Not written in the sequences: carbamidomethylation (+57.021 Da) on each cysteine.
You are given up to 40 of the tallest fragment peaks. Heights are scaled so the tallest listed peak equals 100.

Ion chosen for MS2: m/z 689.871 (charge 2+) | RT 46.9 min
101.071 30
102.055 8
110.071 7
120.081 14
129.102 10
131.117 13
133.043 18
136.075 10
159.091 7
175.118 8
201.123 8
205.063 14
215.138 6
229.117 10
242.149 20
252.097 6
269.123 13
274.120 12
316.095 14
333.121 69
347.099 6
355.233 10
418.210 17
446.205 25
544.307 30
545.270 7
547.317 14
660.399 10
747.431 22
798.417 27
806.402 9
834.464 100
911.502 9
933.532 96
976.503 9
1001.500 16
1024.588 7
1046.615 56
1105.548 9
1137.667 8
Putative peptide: M(ox)GQIVSSITASLR
Estimated confidence: firm
Modifications: oxidation on M1; Molecular formula: C57H103N17O20S; Theoretical neutral mass: 1377.7286 Da; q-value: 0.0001; Precursor neutral mass: 1377.727 Da; Termini: one end was not made by the enzyme; Stretches of unproven order: M1-G2, T9-L12
Ions assigned:
immonium Q 101.071
y1 175.118
SI internal 201.123
b2 205.063
IT internal 215.138
QI internal 242.149
b3-CH4SO 269.123
b3-NH3 316.095
b3 333.121
a4 418.210
b4 446.205
b5 545.270
y5 547.317
y6 660.399
y7 747.431
y8 834.464
y9 933.532
y10 1046.615

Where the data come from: Sample from Actinia fragacea. Conditions of this sample: extract: SDT buffer protein extract, trypsin digest. Protein digestion was performed with trypsin. The peptide ions were fragmented by HCD; the mass spectrometer was Q Exactive HF.